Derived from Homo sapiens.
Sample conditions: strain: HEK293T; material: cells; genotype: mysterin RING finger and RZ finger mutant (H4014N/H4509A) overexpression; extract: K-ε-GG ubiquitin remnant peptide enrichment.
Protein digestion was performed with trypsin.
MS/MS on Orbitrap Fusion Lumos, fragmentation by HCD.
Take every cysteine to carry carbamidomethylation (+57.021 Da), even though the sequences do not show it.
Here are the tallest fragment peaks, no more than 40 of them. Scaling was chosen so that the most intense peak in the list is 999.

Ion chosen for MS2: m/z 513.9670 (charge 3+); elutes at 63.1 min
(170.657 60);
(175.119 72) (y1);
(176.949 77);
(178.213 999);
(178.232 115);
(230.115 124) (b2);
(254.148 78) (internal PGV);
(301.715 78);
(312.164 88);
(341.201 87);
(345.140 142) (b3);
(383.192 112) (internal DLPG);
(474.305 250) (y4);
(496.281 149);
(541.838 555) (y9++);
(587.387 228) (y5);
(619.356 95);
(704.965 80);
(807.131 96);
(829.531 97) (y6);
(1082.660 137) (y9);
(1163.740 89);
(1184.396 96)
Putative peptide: TQDLPGVK[+114.0429]LTVVR - secure
PTMs: a diglycine remnant of ubiquitin on K8 | Calculated monoisotopic mass: 1538.8780 Da | Mass error: +0.7 ppm | Share of listed intensity explained: 46% | Bond coverage: 7 of 12 | From protein: Small ribosomal subunit protein uS12m (MRPS12, O15235) | Protein's organism: Homo sapiens